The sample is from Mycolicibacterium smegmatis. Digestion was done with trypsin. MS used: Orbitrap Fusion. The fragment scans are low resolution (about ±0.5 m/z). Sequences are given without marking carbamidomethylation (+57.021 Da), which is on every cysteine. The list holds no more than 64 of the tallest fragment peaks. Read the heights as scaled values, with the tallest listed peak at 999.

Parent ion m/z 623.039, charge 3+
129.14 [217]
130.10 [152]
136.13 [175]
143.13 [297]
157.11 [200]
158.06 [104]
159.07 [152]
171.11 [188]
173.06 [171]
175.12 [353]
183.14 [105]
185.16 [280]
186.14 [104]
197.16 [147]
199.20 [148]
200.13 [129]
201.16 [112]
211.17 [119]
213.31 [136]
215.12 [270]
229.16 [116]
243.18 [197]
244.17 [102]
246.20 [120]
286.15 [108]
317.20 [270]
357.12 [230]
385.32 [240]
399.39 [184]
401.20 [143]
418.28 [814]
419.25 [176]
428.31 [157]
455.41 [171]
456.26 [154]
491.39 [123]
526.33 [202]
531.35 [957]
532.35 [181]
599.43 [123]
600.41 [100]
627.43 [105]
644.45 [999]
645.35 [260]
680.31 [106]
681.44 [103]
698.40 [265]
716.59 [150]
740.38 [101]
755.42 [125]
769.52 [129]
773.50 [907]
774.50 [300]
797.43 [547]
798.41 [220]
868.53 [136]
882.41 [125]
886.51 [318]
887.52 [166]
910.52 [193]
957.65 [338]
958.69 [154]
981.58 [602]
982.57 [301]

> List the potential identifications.
AVDGLKNVLAIEILTAAR
Confidence: very strong

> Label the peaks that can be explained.
y6	644.45
y5	531.35
y7	773.50
y4	418.28
b10	981.58
b8	797.43
y1	175.12
y9	957.65
y8	886.51
b10 isotope	982.57
y7 isotope	774.50
a2	143.13
y3	317.20
b7	698.40
y6 isotope	645.35
b8 isotope	798.41
y1-H2O	157.11
b9	910.52
b2	171.11
b8++	399.39
y5 isotope	532.35
y4 isotope	419.25
y8 isotope	887.52
a5	428.31
y9 isotope	958.69
y3++	159.07
b14-H2O++	716.59
y4-NH3	401.20
y8-H2O	868.53
y7-H2O	755.42
b10++	491.39
y2	246.20
y2-NH3	229.16
b3	286.15
y6-NH3	627.43

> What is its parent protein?
Histidine ammonia-lyase (hutH, A0QRN7), residues 435 to 452.

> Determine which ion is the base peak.
The peak at m/z 644.45 is y6: the last 6 residues (ILTAAR), charge 1+.

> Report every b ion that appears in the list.
b2, b3, b7, b8, b9 and b10.

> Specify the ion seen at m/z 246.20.
The peak at m/z 246.20 belongs to y2, i.e. the last 2 residues (AR), charge 1+.